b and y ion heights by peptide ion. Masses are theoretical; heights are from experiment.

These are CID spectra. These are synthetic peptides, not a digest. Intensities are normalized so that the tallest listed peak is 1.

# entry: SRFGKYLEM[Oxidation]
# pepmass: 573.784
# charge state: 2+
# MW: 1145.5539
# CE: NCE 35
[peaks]
166.053	0.121 "y1"
244.140	0.203 "b2"
288.666	0.005 "b5²⁺"
295.096	0.211 "y2"
350.173	0.018 "y5²⁺"
370.198	0.028 "b6²⁺"
391.209	0.065 "b3"
408.180	0.180 "y3"
426.740	0.221 "b7²⁺"
448.230	0.113 "b4"
452.218	0.011 "y7²⁺"
491.261	0.839 "b8²⁺"
530.268	0.027 "y8²⁺"
576.325	0.106 "b5"
699.338	0.055 "y5"
739.389	0.454 "b6"
756.360	0.090 "y6"
852.473	1.000 "b7"
903.428	0.239 "y7"
981.515	0.725 "b8"
1059.529	0.003 "y8"

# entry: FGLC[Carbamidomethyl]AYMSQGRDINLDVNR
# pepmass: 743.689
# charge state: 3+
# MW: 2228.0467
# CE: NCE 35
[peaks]
252.132	0.001 "y4²⁺"
289.162	0.012 "y2"
308.674	0.001 "y5²⁺"
318.181	0.056 "b3"
388.230	0.111 "y3"
422.238	0.009 "y7²⁺"
478.212	0.076 "b4"
503.257	0.085 "y4"
549.249	0.066 "b5"
557.802	0.033 "y9²⁺"
586.313	0.190 "y10²⁺"
616.341	0.069 "y5"
636.287	0.066 "b11²⁺"
650.342	0.134 "y11²⁺"
693.800	0.616 "b12²⁺"
693.858	0.616 "y12²⁺"
712.312	0.114 "b6"
730.384	0.199 "y6"
750.342	0.037 "b13²⁺"
759.378	0.512 "y13²⁺"
807.364	0.054 "b14²⁺"
840.910	1.000 "y14²⁺"
843.353	0.120 "b7"
843.468	0.120 "y7"
863.906	0.019 "b15²⁺"
876.428	0.991 "y15²⁺"
930.385	0.034 "b8"
958.495	0.091 "y8"
970.953	0.021 "b17²⁺"
1012.986	0.084 "y17²⁺"
1027.975	0.006 "b18²⁺"
1058.443	0.055 "b9"
1114.596	0.010 "y9"
1115.465	0.013 "b10"
1171.618	0.010 "y10"
1271.566	0.006 "b11"
1299.676	0.001 "y11"
1386.593	0.002 "b12"
1386.708	0.002 "y12"
1499.677	0.003 "b13"

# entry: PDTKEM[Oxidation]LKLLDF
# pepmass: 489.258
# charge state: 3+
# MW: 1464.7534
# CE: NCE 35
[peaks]
166.086	0.393 "y1"
213.087	0.078 "b2"
221.618	0.033 "b4²⁺"
281.113	0.176 "y2"
286.140	0.075 "b5²⁺"
314.135	0.042 "b3"
318.192	0.008 "y5²⁺"
359.657	0.035 "b6²⁺"
374.734	0.047 "y6²⁺"
394.197	0.091 "y3"
416.199	0.130 "b7²⁺"
442.230	0.112 "b4"
448.252	0.033 "y7²⁺"
480.247	0.762 "b8²⁺"
507.281	0.055 "y4"
512.773	0.030 "y8²⁺"
536.789	0.179 "b9²⁺"
571.272	0.108 "b5"
576.820	0.082 "y9²⁺"
593.331	0.464 "b10²⁺"
627.344	0.641 "y10²⁺"
635.376	0.072 "y5"
650.844	0.940 "b11²⁺"
684.858	1.000 "y11²⁺"
718.308	0.084 "b6"
748.460	0.059 "y6"
831.392	0.086 "b7"
895.496	0.015 "y7"
959.487	0.022 "b8"
1024.538	0.027 "y8"
1072.571	0.004 "b9"
1185.655	0.005 "b10"

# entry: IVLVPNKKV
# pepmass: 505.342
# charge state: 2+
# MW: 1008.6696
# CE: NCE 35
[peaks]
213.160	0.429 "b2"
246.181	0.024 "y2"
293.190	0.060 "y5²⁺"
326.244	0.473 "b3"
342.724	0.012 "y6²⁺"
374.276	0.023 "y3"
399.266	0.451 "y7²⁺"
425.312	0.197 "b4"
446.803	0.611 "b8²⁺"
448.800	0.414 "y8²⁺"
488.319	0.257 "y4"
585.372	1.000 "y5"
636.408	0.007 "b6"
684.440	0.291 "y6"
764.503	0.030 "b7"
797.524	0.715 "y7"
892.598	0.093 "b8"
896.593	0.024 "y8"

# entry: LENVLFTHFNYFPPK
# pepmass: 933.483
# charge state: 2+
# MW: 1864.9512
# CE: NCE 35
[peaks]
341.218	0.480 "y3"
357.177	0.084 "b3"
456.245	0.079 "b4"
488.287	0.084 "y4"
525.264	0.023 "y8²⁺"
551.290	0.015 "b9²⁺"
569.329	0.065 "b5"
608.311	0.005 "b10²⁺"
649.322	0.021 "y10²⁺"
651.350	0.098 "y5"
689.843	0.025 "b11²⁺"
705.864	0.100 "y11²⁺"
716.398	0.051 "b6"
755.398	0.073 "y12²⁺"
763.377	0.020 "b12²⁺"
765.393	0.114 "y6"
812.420	0.294 "y13²⁺"
817.445	0.039 "b7"
860.430	0.019 "b14²⁺"
876.941	0.069 "y14²⁺"
912.461	0.240 "y7"
954.504	0.082 "b8"
1049.520	0.408 "y8"
1101.573	0.094 "b9"
1150.568	0.597 "y9"
1215.616	0.068 "b10"
1297.636	0.701 "y10"
1378.679	0.151 "b11"
1410.720	0.372 "y11"
1509.789	0.068 "y12"
1525.747	1.000 "b12"
1622.800	0.027 "b13"
1623.832	0.037 "y13"
1719.853	0.005 "b14"
1752.874	0.002 "y14"

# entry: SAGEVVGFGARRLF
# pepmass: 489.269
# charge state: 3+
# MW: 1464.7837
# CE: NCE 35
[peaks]
159.076	0.061 "b2"
166.086	0.003 "y1"
216.098	0.014 "b3"
218.139	0.001 "y3²⁺"
279.170	0.001 "y2"
296.190	0.001 "y4²⁺"
331.708	0.002 "y5²⁺"
345.140	0.046 "b4"
360.219	0.007 "y6²⁺"
433.753	0.013 "y7²⁺"
435.271	0.001 "y3"
444.209	0.044 "b5"
462.264	0.095 "y8²⁺"
511.798	0.188 "y9²⁺"
516.267	0.001 "b11²⁺"
543.277	0.019 "b6"
561.333	0.432 "y10²⁺"
591.373	0.001 "y4"
594.318	0.001 "b12²⁺"
600.299	0.002 "b7"
625.854	0.061 "y11²⁺"
650.860	0.005 "b13²⁺"
654.365	1.000 "y12²⁺"
662.410	0.001 "y5"
689.883	0.042 "y13²⁺"
719.431	0.001 "y6"
747.367	0.001 "b8"
804.389	0.001 "b9"
875.426	0.001 "b10"

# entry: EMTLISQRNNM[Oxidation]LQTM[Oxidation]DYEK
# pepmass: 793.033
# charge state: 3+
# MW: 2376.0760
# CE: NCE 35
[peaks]
261.090	0.007 "b2"
276.155	0.010 "y2"
351.144	0.001 "y5²⁺"
362.138	0.018 "b3"
439.219	0.103 "y3"
465.697	0.013 "y7²⁺"
475.222	0.027 "b4"
480.253	0.006 "b8²⁺"
522.239	0.023 "y8²⁺"
537.274	0.006 "b9²⁺"
554.246	0.070 "y4"
588.306	0.051 "b5"
594.296	0.017 "b10²⁺"
595.757	0.021 "y9²⁺"
652.779	0.024 "y10²⁺"
667.813	0.047 "b11²⁺"
675.338	0.019 "b6"
701.281	0.054 "y5"
709.800	0.019 "y11²⁺"
724.355	0.035 "b12²⁺"
802.329	0.099 "y6"
803.397	0.031 "b7"
838.908	0.015 "b14²⁺"
851.880	0.110 "y13²⁺"
895.396	1.000 "y14²⁺"
912.426	0.024 "b15²⁺"
930.387	0.077 "y7"
951.938	0.424 "y15²⁺"
959.498	0.009 "b8"
1043.471	0.065 "y8"
1051.471	0.072 "b17²⁺"
1073.541	0.015 "b9"
1124.524	0.012 "y18²⁺"
1187.584	0.009 "b10"
1190.507	0.012 "y9"
1304.550	0.002 "y10"
1334.619	0.003 "b11"
1418.593	0.002 "y11"
1447.703	0.002 "b12"

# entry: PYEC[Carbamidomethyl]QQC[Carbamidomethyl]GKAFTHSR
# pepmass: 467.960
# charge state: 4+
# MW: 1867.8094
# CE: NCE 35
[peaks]
175.119	0.079 "y1"
200.109	0.102 "y3²⁺"
216.447	0.042 "y5³⁺"
240.126	0.059 "y6³⁺"
250.632	0.041 "y4²⁺"
261.123	0.247 "b2"
262.151	0.183 "y2"
282.824	0.024 "y7³⁺"
324.167	0.057 "y5²⁺"
355.175	0.131 "y9³⁺"
359.685	0.109 "y6²⁺"
390.166	0.213 "b3"
399.210	0.283 "y3"
423.733	0.296 "y7²⁺"
440.547	0.738 "y11³⁺"
452.243	0.774 "y8²⁺"
493.891	0.381 "y12³⁺"
500.258	0.252 "y4"
532.259	0.875 "y9²⁺"
536.562	0.464 "b13³⁺"
536.905	0.464 "y13³⁺"
550.197	0.242 "b4"
565.573	0.203 "b14³⁺"
576.234	0.145 "b9²⁺"
591.259	1.000 "y14³⁺"
596.288	0.506 "y10²⁺"
611.753	0.212 "b10²⁺"
647.326	0.153 "y5"
660.317	0.275 "y11²⁺"
678.255	0.167 "b5"
685.287	0.047 "b11²⁺"
718.363	0.189 "y6"
735.811	0.060 "b12²⁺"
740.333	0.397 "y12²⁺"
804.340	0.037 "b13²⁺"
804.854	0.037 "y13²⁺"
806.314	0.128 "b6"
846.458	0.008 "y7"
886.386	0.009 "y14²⁺"
903.480	0.003 "y8"
966.344	0.015 "b7"
1023.366	0.009 "b8"

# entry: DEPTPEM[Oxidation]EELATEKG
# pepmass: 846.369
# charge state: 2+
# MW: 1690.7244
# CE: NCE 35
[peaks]
245.077	0.002 "b2"
333.177	0.005 "y3"
342.130	0.003 "b3"
374.198	0.001 "y7²⁺"
434.225	0.024 "y4"
443.177	0.024 "b4"
505.262	0.020 "y5"
512.237	0.001 "y9²⁺"
540.230	0.001 "b5"
576.758	0.001 "y10²⁺"
618.346	0.013 "y6"
625.284	0.102 "y11²⁺"
669.273	0.002 "b6"
675.808	0.005 "y12²⁺"
724.335	1.000 "y13²⁺"
747.388	0.008 "y7"
788.856	0.018 "y14²⁺"
808.853	0.004 "b14²⁺"
816.308	0.008 "b7"
876.431	0.008 "y8"
945.351	0.002 "b8"
1023.466	0.010 "y9"
1074.393	0.007 "b9"
1152.509	0.005 "y10"
1187.477	0.013 "b10"
1249.562	0.191 "y11"
1258.514	0.023 "b11"
1350.609	0.010 "y12"
1359.562	0.007 "b12"
1447.662	0.014 "y13"
1488.605	0.008 "b13"

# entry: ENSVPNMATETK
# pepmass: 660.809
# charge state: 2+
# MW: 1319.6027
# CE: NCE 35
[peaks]
244.093	0.011 "b2"
248.160	0.007 "y2"
331.125	0.016 "b3"
377.203	0.010 "y3"
430.193	0.067 "b4"
446.216	0.037 "y8²⁺"
478.251	0.024 "y4"
495.750	0.009 "y9²⁺"
527.246	0.002 "b5"
539.266	0.005 "y10²⁺"
549.288	0.028 "y5"
596.287	0.005 "y11²⁺"
641.289	0.001 "b6"
680.328	0.007 "y6"
772.329	0.005 "b7"
794.371	0.008 "y7"
843.367	0.003 "b8"
891.424	1.000 "y8"
944.414	0.004 "b9"
990.492	0.022 "y9"
1073.457	0.005 "b10"
1077.525	0.031 "y10"
1174.505	0.003 "b11"
1191.567	0.001 "y11"

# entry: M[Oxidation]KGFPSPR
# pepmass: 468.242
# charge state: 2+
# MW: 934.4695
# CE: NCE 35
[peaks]
175.119	0.013 "y1"
228.632	0.009 "y4²⁺"
272.172	0.041 "y2"
276.138	0.243 "b2"
330.677	0.001 "y6²⁺"
333.159	0.089 "b3"
359.204	0.028 "y3"
381.186	0.005 "b7²⁺"
394.724	0.040 "y7²⁺"
456.257	0.808 "y4"
480.228	0.213 "b4"
577.280	0.012 "b5"
603.325	0.220 "y5"
660.346	1.000 "y6"
664.312	0.024 "b6"
761.365	0.006 "b7"
788.441	0.030 "y7"

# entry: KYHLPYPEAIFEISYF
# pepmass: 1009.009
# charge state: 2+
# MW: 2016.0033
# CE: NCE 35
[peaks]
292.166	0.006 "b2"
329.150	0.032 "y2"
416.182	0.018 "y3"
429.224	0.034 "b3"
529.266	0.031 "y4"
542.309	0.194 "b4"
550.282	0.020 "b9²⁺"
606.824	0.047 "b10²⁺"
639.361	0.010 "b5"
658.308	0.029 "y5"
680.358	0.035 "b11²⁺"
744.880	0.211 "b12²⁺"
801.422	0.750 "b13²⁺"
802.425	0.344 "b6"
805.377	0.064 "y6"
844.938	0.660 "b14²⁺"
863.430	0.003 "y14²⁺"
899.477	0.019 "b7"
918.461	0.230 "y7"
926.469	1.000 "b15²⁺"
944.961	0.013 "y15²⁺"
989.498	0.007 "y8"
1028.520	0.057 "b8"
1099.557	0.082 "b9"
1118.540	0.003 "y9"
1212.641	0.248 "b10"
1215.593	0.144 "y10"
1359.710	0.105 "b11"
1378.656	0.009 "y11"
1475.709	0.176 "y12"
1488.752	0.126 "b12"
1588.793	0.029 "y13"
1601.836	0.104 "b13"
1688.868	0.022 "b14"
1725.852	0.021 "y14"
1851.932	0.001 "b15"
1888.916	0.002 "y15"